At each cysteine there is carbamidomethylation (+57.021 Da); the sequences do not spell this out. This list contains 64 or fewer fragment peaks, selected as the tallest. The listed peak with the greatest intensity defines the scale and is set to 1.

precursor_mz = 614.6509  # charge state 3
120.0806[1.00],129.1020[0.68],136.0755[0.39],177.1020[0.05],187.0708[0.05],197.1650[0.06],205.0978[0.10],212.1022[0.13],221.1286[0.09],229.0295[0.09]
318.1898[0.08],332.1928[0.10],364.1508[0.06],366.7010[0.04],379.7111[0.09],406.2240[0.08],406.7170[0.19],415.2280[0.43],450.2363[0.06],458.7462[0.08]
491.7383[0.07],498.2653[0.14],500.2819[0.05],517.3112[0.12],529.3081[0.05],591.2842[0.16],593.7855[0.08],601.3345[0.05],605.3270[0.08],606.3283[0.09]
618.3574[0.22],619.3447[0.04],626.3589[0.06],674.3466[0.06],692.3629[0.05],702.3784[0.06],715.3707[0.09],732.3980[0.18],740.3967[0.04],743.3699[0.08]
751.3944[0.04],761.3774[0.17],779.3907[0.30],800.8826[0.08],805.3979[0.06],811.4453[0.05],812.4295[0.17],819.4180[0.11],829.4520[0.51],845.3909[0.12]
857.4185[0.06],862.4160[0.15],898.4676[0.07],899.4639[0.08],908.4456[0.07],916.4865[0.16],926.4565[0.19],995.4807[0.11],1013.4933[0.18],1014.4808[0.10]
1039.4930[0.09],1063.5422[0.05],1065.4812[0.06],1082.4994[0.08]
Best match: KLTFDSSFSPNTGKKNA
Probability: 0.99
PTMs: none | Molecular formula: C81H128N22O27 | Monoisotopic mass: 1840.9319 Da | Error: -0.6 ppm | Cleavages seen: 11 of 16 | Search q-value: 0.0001 | Source protein: Non-selective voltage-gated ion channel VDAC1 (VDAC1, P21796) | Residues: 96-112 | Observed mass: 1840.931 Da
Annotated peaks:
120.0806[1.00] (F immonium),129.1020[0.68] (n/a),136.0755[0.39] (n/a),177.1020[0.05] (n/a),187.0708[0.05] (y2-NH3),197.1650[0.06] (n/a),205.0978[0.10] (n/a),212.1022[0.13] (int. PN),221.1286[0.09] (n/a),229.0295[0.09] (n/a)
318.1898[0.08] (n/a),332.1928[0.10] (y3),364.1508[0.06] (int. TFD),366.7010[0.04] (y7++),379.7111[0.09] (n/a),406.2240[0.08] (y8-H2O++),406.7170[0.19] (y8-NH3++),415.2280[0.43] (y8++),450.2363[0.06] (y9-NH3++),458.7462[0.08] (y9++)
491.7383[0.07] (n/a),498.2653[0.14] (int. PNTGK),500.2819[0.05] (y5-NH3),517.3112[0.12] (y5),529.3081[0.05] (n/a),591.2842[0.16] (n/a),593.7855[0.08] (n/a),601.3345[0.05] (y6-NH3),605.3270[0.08] (b5),606.3283[0.09] (n/a)
618.3574[0.22] (y6),619.3447[0.04] (n/a),626.3589[0.06] (int. PNTGKK),674.3466[0.06] (b6-H2O),692.3629[0.05] (b6),702.3784[0.06] (n/a),715.3707[0.09] (y7-NH3),732.3980[0.18] (y7),740.3967[0.04] (n/a),743.3699[0.08] (n/a)
751.3944[0.04] (a7),761.3774[0.17] (b7-H2O),779.3907[0.30] (b7),800.8826[0.08] (y15++),805.3979[0.06] (n/a),811.4453[0.05] (y8-H2O),812.4295[0.17] (y8-NH3),819.4180[0.11] (n/a),829.4520[0.51] (y8),845.3909[0.12] (n/a)
857.4185[0.06] (y16++),862.4160[0.15] (n/a),898.4676[0.07] (y9-H2O),899.4639[0.08] (y9-NH3),908.4456[0.07] (b8-H2O),916.4865[0.16] (y9),926.4565[0.19] (b8),995.4807[0.11] (b9-H2O),1013.4933[0.18] (b9),1014.4808[0.10] (n/a)
1039.4930[0.09] (n/a),1063.5422[0.05] (y10),1065.4812[0.06] (n/a),1082.4994[0.08] (n/a)

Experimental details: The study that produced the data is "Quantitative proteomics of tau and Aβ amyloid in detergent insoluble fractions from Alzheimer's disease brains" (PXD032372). The biological material was derived from Homo sapiens. Experimental condition: material: frontal cortex; clinical group: Alzheimer's disease. Digestion protease: Lys-N. Note that the data were acquired on Orbitrap Eclipse with HCD fragmentation.